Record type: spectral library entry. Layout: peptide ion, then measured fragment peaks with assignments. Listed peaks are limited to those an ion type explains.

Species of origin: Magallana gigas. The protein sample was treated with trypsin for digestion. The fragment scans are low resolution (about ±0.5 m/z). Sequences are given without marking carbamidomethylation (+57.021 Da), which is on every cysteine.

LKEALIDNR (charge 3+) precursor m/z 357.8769
242.22: 11 = b2, 259.26: 51 = y4++, 278.32: 31 = b5++,
289.25: 15 = y2, 334.92: 60 = b6++, 351.32: 25 = y6++,
392.37: 12 = b7++, 404.22: 100 = y3, 405.26: 14 = y3 13C,
442.31: 5 = b4, 479.89: 11 = y8++, 517.24: 32 = y4,
518.26: 6 = y4 13C, 555.32: 45 = b5, 556.34: 11 = b5 13C
Estimated probability: 99%

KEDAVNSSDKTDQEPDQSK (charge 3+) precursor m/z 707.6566
344.35: 6 = y3-H2O, 345.27: 9 = a3 or y3-NH3, 362.32: 15 = y3,
373.27: 6 = b3, 543.34: 12 = b5, 574.36: 59 = y5,
575.34: 17 = y5 13C, 579.36: 8 = b11-H2O++ or y10-H2O++, 588.47: 33 = y10++ or b11++,
640.41: 5 = b6-NH3, 646.06: 58 = y11++ or b12++, 657.34: 6 = b6,
685.33: 19 = y6-H2O, 689.54: 14 = y12++, 733.01: 10 = y13++,
774.64: 27 = b14++, 790.15: 27 = y14++, 831.41: 29 = y7 or b8,
839.69: 18 = y15++, 875.12: 33 = y16++, 880.61: 39 = b16++,
932.70: 67 = y17++, 944.75: 10 = b17++, 946.37: 38 = y8 or b9,
979.11: 6 = b18-H2O++, 988.19: 36 = b18++, 997.16: 100 = y18++,
1047.48: 17 = y9, 1048.48: 9 = y9 13C, 1074.50: 7 = b10
Estimated probability: 99%

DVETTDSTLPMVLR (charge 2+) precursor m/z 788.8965
288.28: 5 = y2, 528.24: 7 = b5-H2O, 615.38: 100 = y5,
616.42: 8 = y5 13C, 661.31: 5 = b6, 681.93: 9 = y12++,
728.51: 21 = y6, 731.55: 11 = y13++, 779.94: 26 = parent-H2O++,
829.43: 14 = y7, 831.36: 8 = b8-H2O, 849.33: 12 = b8,
916.52: 13 = y8, 944.38: 47 = b9-H2O, 945.48: 6 = b9-H2O 13C,
962.38: 42 = b9, 963.51: 21 = b9 13C, 1031.51: 14 = y9,
1132.52: 8 = y10, 1233.56: 5 = y11, 1289.52: 7 = b12
Estimated probability: 99%

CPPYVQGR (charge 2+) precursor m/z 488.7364
175.14: 4 = y1, 232.24: 3 = y2, 258.14: 4 = b2,
360.35: 46 = y3, 408.93: 21 = y7++, 459.36: 11 = y4,
460.32: 4 = y4 13C, 479.89: 100 = parent-H2O++, 518.20: 3 = b4,
617.35: 5 = b5, 622.37: 4 = y5, 719.41: 35 = y6,
720.40: 7 = y6 13C
Estimated probability: 99%